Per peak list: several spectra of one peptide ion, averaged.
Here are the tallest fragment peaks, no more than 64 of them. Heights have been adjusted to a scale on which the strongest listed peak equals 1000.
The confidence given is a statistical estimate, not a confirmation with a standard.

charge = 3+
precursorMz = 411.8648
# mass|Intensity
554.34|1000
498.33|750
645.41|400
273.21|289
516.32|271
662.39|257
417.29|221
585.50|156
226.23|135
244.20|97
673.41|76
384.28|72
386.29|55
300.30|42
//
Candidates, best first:
1. HWFTFNEPR: fairly confident, 90%
Molecular formula: C59H76N16O14
Share of listed intensity explained: 41%
Residues whose order the peaks leave open: H1-T4, F5-N6, E7-R9
Explained peaks:
384.28	y3-NH3
417.29	b6 2+
554.34	b4-H2O
662.39	y5

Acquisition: Sample organism: Zea mays. Method used for fragmentation: HCD. Fragment masses are of low resolution, good to about 0.5 m/z.